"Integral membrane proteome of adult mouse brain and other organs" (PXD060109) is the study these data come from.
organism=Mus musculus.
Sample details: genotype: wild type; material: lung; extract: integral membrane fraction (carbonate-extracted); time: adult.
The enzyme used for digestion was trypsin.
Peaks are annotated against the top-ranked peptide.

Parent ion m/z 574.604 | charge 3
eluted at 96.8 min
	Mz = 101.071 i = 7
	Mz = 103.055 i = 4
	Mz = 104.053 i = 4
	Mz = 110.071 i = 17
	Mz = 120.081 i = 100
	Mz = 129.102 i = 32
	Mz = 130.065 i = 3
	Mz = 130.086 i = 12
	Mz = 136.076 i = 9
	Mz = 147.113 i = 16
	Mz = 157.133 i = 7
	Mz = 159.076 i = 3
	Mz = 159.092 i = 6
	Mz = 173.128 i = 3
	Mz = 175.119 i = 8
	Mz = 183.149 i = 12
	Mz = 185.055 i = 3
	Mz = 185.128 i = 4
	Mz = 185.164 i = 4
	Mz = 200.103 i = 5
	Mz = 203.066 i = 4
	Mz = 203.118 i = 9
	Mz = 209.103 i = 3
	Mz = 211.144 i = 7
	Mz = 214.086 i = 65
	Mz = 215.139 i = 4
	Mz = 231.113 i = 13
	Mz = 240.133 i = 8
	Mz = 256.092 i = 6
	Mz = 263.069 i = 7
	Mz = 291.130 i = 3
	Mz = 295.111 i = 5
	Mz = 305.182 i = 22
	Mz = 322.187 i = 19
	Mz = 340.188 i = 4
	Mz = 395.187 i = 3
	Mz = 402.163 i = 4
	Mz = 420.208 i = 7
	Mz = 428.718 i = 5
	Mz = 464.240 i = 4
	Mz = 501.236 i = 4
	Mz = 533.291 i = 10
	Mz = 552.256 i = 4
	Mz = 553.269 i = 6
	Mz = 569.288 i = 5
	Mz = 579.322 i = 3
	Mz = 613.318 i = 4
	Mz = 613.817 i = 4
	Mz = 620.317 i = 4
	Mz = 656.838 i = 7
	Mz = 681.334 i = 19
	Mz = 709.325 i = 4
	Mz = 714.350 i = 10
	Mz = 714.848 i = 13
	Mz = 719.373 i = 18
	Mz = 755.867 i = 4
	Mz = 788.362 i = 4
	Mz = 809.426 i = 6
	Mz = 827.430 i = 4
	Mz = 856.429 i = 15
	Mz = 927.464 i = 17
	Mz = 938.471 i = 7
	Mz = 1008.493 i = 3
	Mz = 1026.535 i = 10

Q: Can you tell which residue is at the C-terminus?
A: K, that is, lysine.

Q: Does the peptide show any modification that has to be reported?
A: Yes, the following: oxidation on M2.

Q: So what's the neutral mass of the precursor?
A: A neutral mass of 1720.790 Da follows from (m/z − 1.00728) × 3.

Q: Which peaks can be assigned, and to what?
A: y1+ +K at 147.113; y3+ +GT at 305.182; y4+ +D at 420.208; y5+ +L at 533.291; y6+ +W at 719.373; y7+ +H at 856.429; y7++ at 428.718; y8+ +A at 927.464; y8++ at 464.240; y9+ +V at 1026.535; y11++ +AQ at 613.318; y12++ +S at 656.838; y13++ +D at 714.350; b2+ +FM[Oxidation] at 295.111; y1-H2O+ at 129.102; y1-NH3+ at 130.086; y10-NH3++ at 569.288; b2-CH4SO+ at 231.113; precursor-CH4SO+++ at 553.269; SA internal at 159.076; DS-H2O internal at 185.055; AQ internal at 200.103; DS internal at 203.066; AH internal at 209.103; M[Oxidation]D internal at 263.069; DSAQ internal at 402.163; HWLD internal at 552.256; imm. Q at 101.071; imm. M at 104.053; imm. H at 110.071; imm. F at 120.081; imm. W at 159.092; y11++ iso1 at 613.817; y13++ iso1 at 714.848

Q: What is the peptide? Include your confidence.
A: FM[Oxidation]DSAQVAHWLDGTK
Probability correct: 99%

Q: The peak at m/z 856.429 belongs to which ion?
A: The peak at m/z 856.429 is y7+: the last 7 residues (HWLDGTK), charge 1+.

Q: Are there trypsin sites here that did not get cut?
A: It has none.

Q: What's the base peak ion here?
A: The ion observed at m/z 120.081 is imm. F. It represents the immonium ion of phenylalanine.